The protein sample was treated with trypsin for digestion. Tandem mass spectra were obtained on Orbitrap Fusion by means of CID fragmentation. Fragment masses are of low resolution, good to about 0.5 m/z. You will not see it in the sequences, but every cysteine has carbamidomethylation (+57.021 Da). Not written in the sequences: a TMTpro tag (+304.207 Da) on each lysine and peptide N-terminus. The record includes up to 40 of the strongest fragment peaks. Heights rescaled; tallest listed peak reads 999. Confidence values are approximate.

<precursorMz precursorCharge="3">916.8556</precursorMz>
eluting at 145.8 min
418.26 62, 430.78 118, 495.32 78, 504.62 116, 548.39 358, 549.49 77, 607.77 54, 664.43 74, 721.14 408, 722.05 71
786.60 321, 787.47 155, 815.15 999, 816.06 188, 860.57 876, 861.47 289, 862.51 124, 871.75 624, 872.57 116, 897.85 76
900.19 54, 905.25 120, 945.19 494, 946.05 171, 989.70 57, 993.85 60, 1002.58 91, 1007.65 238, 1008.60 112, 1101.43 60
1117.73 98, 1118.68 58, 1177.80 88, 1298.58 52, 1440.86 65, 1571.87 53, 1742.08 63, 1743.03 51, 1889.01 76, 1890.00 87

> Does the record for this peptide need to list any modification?
Negative.

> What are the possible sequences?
{"LLQQSQDPLLMGLFPTNPK": 0.99}

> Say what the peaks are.
418.26 -> b1, 430.78 -> y5(2+), 504.62 -> y6(2+), 548.39 -> y2, 549.49 -> y2 isotope, 664.43 -> b9(2+), 721.14 -> b10(2+), 786.60 -> b11(2+), 815.15 -> b12(2+), 860.57 -> y5, 861.47 -> y5 isotope, 871.75 -> b13(2+), 945.19 -> b14(2+), 989.70 -> y6-H2O, 993.85 -> b15(2+), 1002.58 -> b6, 1007.65 -> y6, 1008.60 -> y6 isotope, 1117.73 -> b7, 1118.68 -> b7 isotope, 1177.80 -> y8, 1440.86 -> b10, 1571.87 -> b11, 1742.08 -> b13, 1743.03 -> b13 isotope, 1889.01 -> b14, 1890.00 -> b14 isotope

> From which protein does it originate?
Unconventional myosin-XIX (MYO19, Q96H55), residues 558 to 576.

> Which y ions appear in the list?
y2, y5, y6 and y8.

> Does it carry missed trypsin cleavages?
None.